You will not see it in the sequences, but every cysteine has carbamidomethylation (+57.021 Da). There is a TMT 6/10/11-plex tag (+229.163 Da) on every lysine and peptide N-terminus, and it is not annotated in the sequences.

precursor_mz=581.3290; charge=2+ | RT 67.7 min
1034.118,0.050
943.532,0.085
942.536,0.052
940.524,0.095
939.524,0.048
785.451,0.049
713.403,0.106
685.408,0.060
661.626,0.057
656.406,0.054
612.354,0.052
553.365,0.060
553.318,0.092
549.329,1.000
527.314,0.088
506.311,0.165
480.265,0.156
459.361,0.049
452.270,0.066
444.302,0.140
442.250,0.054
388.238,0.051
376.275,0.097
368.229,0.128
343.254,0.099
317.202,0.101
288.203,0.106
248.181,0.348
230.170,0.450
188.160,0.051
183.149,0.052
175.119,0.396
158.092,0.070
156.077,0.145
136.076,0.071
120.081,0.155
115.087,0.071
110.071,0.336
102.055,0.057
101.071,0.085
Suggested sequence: M(+15.99)ELGTPLR [0.90]
Mods: oxidation on M1 | Theoretical neutral mass: 1160.6426 Da | Share of listed intensity explained: 46% | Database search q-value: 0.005 | Protein match: Serine/arginine repetitive matrix protein 2 (Srrm2, Q8BTI8) | Taxon: Mus musculus | Neutral mass: 1160.643 Da
Peak assignments: 549.329 [prec-CH4SO++], 230.170 [tag ion], 175.119 [y_1], 368.229 [y_3-NH3], 288.203 [y_2], 713.403 [b_5-CH4SO], 158.092 [y_1-NH3], 102.055 [immonium E], 656.406 [y_6], 442.250 [b_2-CH4SO], 612.354 [b_4-CH4SO], 785.451 [y_7]

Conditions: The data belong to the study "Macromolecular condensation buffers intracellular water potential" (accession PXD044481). The sample comes from Mus musculus. Experimental condition: material: primary lung fibroblasts; tmt channels: control, hypoosmotic, hyperosmotic, low temperature, high temperature (duplicates) mixed in one run. The digesting enzyme was trypsin. Instrument and fragmentation method: Q Exactive, HCD.